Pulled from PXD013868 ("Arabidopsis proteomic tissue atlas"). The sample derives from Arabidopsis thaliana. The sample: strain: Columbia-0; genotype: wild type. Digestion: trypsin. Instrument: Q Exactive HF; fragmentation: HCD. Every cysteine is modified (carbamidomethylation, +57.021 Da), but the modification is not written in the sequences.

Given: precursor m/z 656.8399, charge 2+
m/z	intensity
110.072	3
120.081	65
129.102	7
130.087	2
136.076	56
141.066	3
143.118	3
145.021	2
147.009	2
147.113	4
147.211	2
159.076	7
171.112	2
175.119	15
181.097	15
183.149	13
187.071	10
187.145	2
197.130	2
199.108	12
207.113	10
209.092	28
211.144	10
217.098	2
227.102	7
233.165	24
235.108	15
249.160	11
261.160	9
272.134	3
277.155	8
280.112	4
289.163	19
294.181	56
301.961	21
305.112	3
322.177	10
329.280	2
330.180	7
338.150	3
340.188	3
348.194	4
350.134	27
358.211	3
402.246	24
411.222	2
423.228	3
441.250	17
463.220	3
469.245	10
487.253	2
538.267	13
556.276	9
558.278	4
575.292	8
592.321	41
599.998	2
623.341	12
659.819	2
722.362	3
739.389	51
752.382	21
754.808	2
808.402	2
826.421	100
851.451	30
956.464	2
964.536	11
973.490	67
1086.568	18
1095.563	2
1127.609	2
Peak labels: 175.119 [y1]; 289.163 [y2]; 402.246 [y3]; 592.321 [y4]; 739.389 [y5]; 826.421 [y6]; 973.490 [y7]; 1086.568 [y8]; 227.102 [b2]; 340.188 [b3]; 487.253 [b4]; 272.134 [y2-NH3]; 575.292 [y4-NH3]; 722.362 [y5-NH3]; 808.402 [y6-H2O]; 956.464 [y7-NH3]; 209.092 [b2-H2O]; 322.177 [b3-H2O]; 469.245 [b4-H2O]; 556.276 [b5-H2O]; 199.108 [a2]; 183.149 [int PI-CO]; 207.113 [int FS-CO]; 211.144 [int PI]; 217.098 [int FS-H2O]; 233.165 [int IF-CO]; 235.108 [int FS]; 261.160 [int IF]; 330.180 [int IFS-H2O]; 338.150 [int FW(+3.99)]; 348.194 [int IFS]; 358.211 [int PIF]; 538.267 [int SFW(+3.99)L]; 120.081 [immonium F]
Proposed peptides:
* EPIFSFW(+3.99)LNR - 90%
PTMs: oxidation to kynurenine on W7 | Molecular formula: C63H89N15O16 | Calculated monoisotopic mass: 1311.6612 Da | Intensity explained: 63% | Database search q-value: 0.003 | Neutral mass: 1311.665 Da | Order not fixed by the main ion series: E1-P2